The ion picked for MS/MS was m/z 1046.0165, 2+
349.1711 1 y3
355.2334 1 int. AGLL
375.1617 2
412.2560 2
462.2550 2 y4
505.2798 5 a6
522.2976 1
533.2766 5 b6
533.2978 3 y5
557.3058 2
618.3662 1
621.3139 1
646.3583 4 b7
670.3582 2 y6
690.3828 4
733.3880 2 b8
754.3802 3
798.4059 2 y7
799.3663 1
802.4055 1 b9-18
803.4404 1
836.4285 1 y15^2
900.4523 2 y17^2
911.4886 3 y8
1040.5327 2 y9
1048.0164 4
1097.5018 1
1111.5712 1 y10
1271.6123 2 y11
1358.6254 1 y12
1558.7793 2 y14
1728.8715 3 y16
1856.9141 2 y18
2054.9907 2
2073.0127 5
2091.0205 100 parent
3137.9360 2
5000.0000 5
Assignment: AYGAGLLSSC(+57.02)AELQHALSDK, probability 99%
Formula: C89H143N25O31S; Theoretical neutral mass: 2090.0103 Da; Precursor error: +3.9 ppm; Matched intensity: 80%; Cleavages seen: 16 of 19; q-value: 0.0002; Observed mass: 2090.018 Da

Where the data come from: Sampled organism(s): Adineta vaga. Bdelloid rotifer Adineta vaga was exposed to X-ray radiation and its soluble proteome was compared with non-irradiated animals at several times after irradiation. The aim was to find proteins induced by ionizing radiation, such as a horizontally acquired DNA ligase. Sample details: material: whole animal soluble protein extract. Proteins were subjected to digestion with trypsin. The peptides were measured on timsTOF Pro.